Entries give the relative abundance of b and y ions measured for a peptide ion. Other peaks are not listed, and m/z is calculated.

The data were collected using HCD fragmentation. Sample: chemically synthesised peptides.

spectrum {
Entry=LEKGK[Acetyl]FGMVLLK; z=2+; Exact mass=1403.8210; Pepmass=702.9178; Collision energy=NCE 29
147.11, 170 <y1>
243.13, 90 <b2>
260.20, 160 <y2>
371.23, 20 <b3>
373.28, 100 <y3>
428.25, 30 <b4>
467.25, 10 <b8++>
472.35, 40 <y4>
516.78, 50 <b9++>
573.32, 60 <b10++>
581.85, 1000 <y10++>
598.36, 90 <b5>
603.39, 10 <y5>
646.38, 200 <y11++>
660.41, 120 <y6>
745.42, 60 <b6>
807.48, 190 <y7>
933.49, 60 <b8>
977.59, 90 <y8>
1032.55, 130 <b9>
1034.61, 470 <y9>
1145.64, 150 <b10>
1162.70, 150 <y10>
1258.72, 70 <b11>
}

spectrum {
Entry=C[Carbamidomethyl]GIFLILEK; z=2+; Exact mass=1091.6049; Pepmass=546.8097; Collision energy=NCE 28
147.11, 110 <y1>
218.06, 480 <b2>
276.16, 120 <y2>
331.14, 590 <b3>
381.74, 30 <y6++>
389.24, 220 <y3>
438.28, 30 <y7++>
478.21, 70 <b4>
502.32, 200 <y4>
591.30, 80 <b5>
615.41, 290 <y5>
704.38, 70 <b6>
762.48, 1000 <y6>
817.46, 30 <b7>
875.56, 280 <y7>
932.58, 180 <y8>
946.51, 20 <b8>
}

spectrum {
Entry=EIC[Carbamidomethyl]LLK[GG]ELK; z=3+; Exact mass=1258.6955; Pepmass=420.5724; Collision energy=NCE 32
147.11, 710 <y1>
243.13, 50 <b2>
260.20, 690 <y2>
316.19, 50 <y4++>
372.73, 140 <y5++>
389.24, 410 <y3>
403.16, 140 <b3>
429.28, 40 <y6++>
509.29, 80 <y7++>
631.38, 1000 <y4>
744.46, 810 <y5>
857.55, 120 <y6>
}

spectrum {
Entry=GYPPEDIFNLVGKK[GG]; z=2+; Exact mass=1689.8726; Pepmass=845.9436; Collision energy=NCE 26
261.16, 20 <y1>
318.14, 10 <b3>
446.27, 30 <y3>
687.37, 10 <y11++>
735.90, 1000 <y12++>
919.54, 10 <y7>
1373.74, 40 <y11>
1470.80, 10 <y12>
}

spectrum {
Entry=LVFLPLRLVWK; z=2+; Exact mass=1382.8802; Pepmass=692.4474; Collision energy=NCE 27
147.11, 70 <y1>
213.16, 380 <b2>
333.19, 260 <y2>
360.23, 550 <b3>
456.29, 70 <y7++>
473.31, 50 <b4>
476.82, 40 <b8++>
586.37, 640 <y9++>
635.91, 120 <y10++>
911.58, 1000 <y7>
1024.67, 140 <y8>
1051.70, 320 <b9>
1171.73, 420 <y9>
1237.78, 140 <b10>
}

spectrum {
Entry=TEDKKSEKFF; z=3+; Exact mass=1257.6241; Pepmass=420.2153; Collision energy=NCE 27
166.09, 360 <y1>
231.10, 270 <b2>
301.66, 30 <b5++>
313.15, 200 <y2>
329.17, 30 <y5++>
345.18, 50 <b6++>
346.12, 180 <b3>
393.21, 60 <y6++>
441.25, 120 <y3>
457.26, 490 <y7++>
473.75, 200 <b8++>
514.77, 1000 <y8++>
547.28, 300 <b9++>
570.29, 530 <y4>
579.30, 650 <y9++>
602.31, 60 <b5>
657.32, 190 <y5>
785.42, 160 <y6>
818.39, 20 <b7>
}

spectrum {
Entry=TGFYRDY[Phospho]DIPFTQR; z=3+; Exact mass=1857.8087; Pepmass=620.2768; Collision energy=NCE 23
159.08, 20 <b2>
175.12, 10 <y1>
306.14, 20 <b3>
324.68, 1000 <y5++>
381.22, 20 <y6++>
404.23, 80 <y3>
549.70, 340 <b8++>
551.29, 140 <y4>
606.24, 110 <b9++>
648.35, 930 <y5>
695.81, 10 <y10++>
761.43, 10 <y6>
777.34, 90 <y11++>
850.88, 110 <y12++>
879.39, 60 <y13++>
983.37, 10 <b7>
1098.39, 380 <b8>
1211.48, 370 <b9>
}

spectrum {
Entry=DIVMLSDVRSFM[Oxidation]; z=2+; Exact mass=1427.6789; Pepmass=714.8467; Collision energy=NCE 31
166.05, 170 <y1>
229.12, 760 <b2>
313.12, 70 <y2>
328.19, 1000 <b3>
400.15, 20 <y3>
459.23, 240 <b4>
485.74, 30 <y8++>
551.26, 20 <y9++>
556.25, 110 <y4>
600.79, 10 <y10++>
632.32, 20 <b11++>
655.32, 330 <y5>
770.35, 190 <y6>
857.38, 750 <y7>
970.47, 580 <y8>
1029.54, 20 <b9>
1101.51, 450 <y9>
1116.57, 30 <b10>
1200.58, 110 <y10>
1263.64, 40 <b11>
}

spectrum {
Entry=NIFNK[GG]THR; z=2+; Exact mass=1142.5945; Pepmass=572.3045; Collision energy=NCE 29
175.12, 110 <y1>
228.13, 240 <b2>
312.18, 80 <y2>
375.20, 60 <b3>
413.23, 90 <y3>
458.74, 500 <y6++>
515.28, 150 <y7++>
655.36, 90 <y4>
769.41, 380 <y5>
916.47, 1000 <y6>
969.49, 50 <b7>
}

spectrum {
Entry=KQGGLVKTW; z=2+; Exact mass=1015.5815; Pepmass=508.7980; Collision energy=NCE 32
205.10, 911 <y1>
257.16, 156 <b2>
306.14, 1000 <y2>
406.75, 244 <b8++>
434.24, 467 <y3>
484.29, 156 <b5>
583.36, 622 <b6>
711.45, 556 <b7>
760.44, 422 <y7>
888.49, 156 <y8>
}

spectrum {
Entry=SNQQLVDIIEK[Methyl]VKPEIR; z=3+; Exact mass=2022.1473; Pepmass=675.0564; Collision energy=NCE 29
175.12, 60 <y1>
202.08, 240 <b2>
288.20, 260 <y2>
330.14, 140 <b3>
442.29, 20 <y7++>
458.20, 110 <b4>
506.81, 30 <y8++>
514.30, 140 <y4>
563.35, 30 <y9++>
571.28, 70 <b5>
619.90, 210 <y10++>
642.39, 70 <y5>
677.41, 400 <y11++>
726.94, 850 <y12++>
783.48, 1000 <y13++>
847.51, 660 <y14++>
911.54, 360 <y15++>
}

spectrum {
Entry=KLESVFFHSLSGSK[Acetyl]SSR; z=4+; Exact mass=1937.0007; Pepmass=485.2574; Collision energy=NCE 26
175.10, 20 <y3++>
175.12, 60 <y1>
242.19, 20 <b2>
260.15, 150 <y4++>
262.15, 180 <y2>
303.66, 80 <y5++>
332.17, 20 <y6++>
349.18, 1000 <y3>
371.23, 10 <b3>
458.26, 40 <b4>
494.77, 50 <b8++>
519.29, 200 <y4>
538.28, 130 <b9++>
544.28, 10 <y10++>
557.33, 50 <b5>
559.63, 10 <b15+++>
594.82, 70 <b10++>
606.32, 40 <y5>
617.81, 10 <y11++>
638.34, 100 <b11++>
663.34, 30 <y6>
666.85, 230 <b12++>
691.35, 30 <y12++>
704.40, 30 <b6>
710.37, 400 <b13++>
795.42, 20 <b14++>
851.47, 50 <b7>
988.53, 30 <b8>
}

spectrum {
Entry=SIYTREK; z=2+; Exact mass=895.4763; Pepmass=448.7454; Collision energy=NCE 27
147.11, 50 <y1>
201.12, 210 <b2>
348.69, 250 <y5++>
364.19, 10 <b3>
405.23, 70 <y6++>
432.26, 20 <y3>
533.30, 170 <y4>
621.34, 10 <b5>
696.37, 1000 <y5>
750.38, 30 <b6>
}